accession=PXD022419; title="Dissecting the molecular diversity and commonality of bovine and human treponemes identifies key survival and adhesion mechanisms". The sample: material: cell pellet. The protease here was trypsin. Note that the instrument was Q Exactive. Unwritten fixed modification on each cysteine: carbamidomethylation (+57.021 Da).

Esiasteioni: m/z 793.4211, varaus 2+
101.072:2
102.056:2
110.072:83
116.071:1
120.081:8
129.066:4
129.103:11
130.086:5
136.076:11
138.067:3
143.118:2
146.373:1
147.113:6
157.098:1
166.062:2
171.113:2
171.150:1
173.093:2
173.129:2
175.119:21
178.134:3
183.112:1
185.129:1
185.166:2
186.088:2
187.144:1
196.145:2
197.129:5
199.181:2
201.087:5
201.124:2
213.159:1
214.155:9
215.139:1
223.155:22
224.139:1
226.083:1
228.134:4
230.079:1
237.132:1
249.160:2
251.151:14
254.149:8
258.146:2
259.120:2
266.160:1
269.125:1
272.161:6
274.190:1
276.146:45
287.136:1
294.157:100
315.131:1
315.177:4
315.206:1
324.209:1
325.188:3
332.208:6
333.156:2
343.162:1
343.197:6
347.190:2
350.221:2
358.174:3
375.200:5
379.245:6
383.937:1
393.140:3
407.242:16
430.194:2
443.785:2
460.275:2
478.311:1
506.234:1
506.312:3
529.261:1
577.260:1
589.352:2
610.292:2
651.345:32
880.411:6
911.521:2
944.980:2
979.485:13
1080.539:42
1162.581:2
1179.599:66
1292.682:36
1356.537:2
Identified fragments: 175.119 = y1 +R | 375.200 = y3 +AE | 651.345 = y5 +YL | 880.411 = y7 +ND | 979.485 = y8 +V | 1080.539 = y9 +T | 1179.599 = y10 +V | 1292.682 = y11 +I | 157.098 = b2 +GV | 294.157 = b3 +H | 407.242 = b4 +I | 506.312 = b5 +V | 287.136 = y2-NH3 | 358.174 = y3-NH3 | 1162.581 = y10-NH3 | 276.146 = b3-H2O | 589.352 = b6-H2O | 129.103 = a2 | 266.160 = a3 | 379.245 = a4 | 478.311 = a5 | 173.093 = int(AE-CO) | 173.129 = int(VT-CO) | 183.112 = int(VT-H2O) | 185.129 = int(LA) | 185.166 = int(IV-CO) | 201.087 = int(AE) | 201.124 = int(VT) | 213.159 = int(IV) | 223.155 = int(HI-CO) | 230.079 = int(ND) | 251.151 = int(HI) | 350.221 = int(VHI) | 393.140 = int(NDY) | 430.194 = int(TVND) | 102.056 = imm(E) | 110.072 = imm(H) | 136.076 = imm(Y)
Best hit: GVHIVTVNDYLAER
Estimated probability: 99%
PTMs: none
Monoisotopic mass: 1584.8260 Da
Precursor error: +1.0 ppm
Matched intensity: 81%
Cleavages seen: 9 of 13
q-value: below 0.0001
Precursor neutral mass: 1584.828 Da
Order not fixed by the main ion series: G1-V2, N8-D9, Y10-L11, A12-E13